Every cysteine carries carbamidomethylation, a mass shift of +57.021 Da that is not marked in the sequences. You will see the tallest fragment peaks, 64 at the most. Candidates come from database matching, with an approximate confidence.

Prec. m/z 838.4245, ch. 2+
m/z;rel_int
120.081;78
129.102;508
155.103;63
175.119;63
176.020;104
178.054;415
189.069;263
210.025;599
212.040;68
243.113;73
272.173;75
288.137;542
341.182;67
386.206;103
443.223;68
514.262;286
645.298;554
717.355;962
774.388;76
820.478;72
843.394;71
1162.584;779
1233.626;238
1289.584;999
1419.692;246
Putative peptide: GAKGEAPENTLASFQR
How sure: high
Alternatives: n/a
Chemical formula: C71H114N22O25 | Calculated mass: 1674.8325 Da | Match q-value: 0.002 | Organism: Pseudomonas aeruginosa | Stretches of unproven order: G1-A2, G4-E5, P7-Q15
Identified fragments: 175.12 -> y1 | 1162.58 -> y10 | 1233.63 -> y11 | 1419.69 -> y13 | 774.39 -> y14++ | 443.22 -> b5 | 514.26 -> b6 | 386.21 -> AKGE internal | 120.08 -> F immonium

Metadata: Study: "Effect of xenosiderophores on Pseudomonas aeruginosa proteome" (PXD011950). Sample source (organism): Pseudomonas aeruginosa PAO1. Conditions of this sample: strain: PAO1; material: cell lysate; medium: iron-starvation medium. Proteolytic enzyme: trypsin. Data were collected on Q Exactive.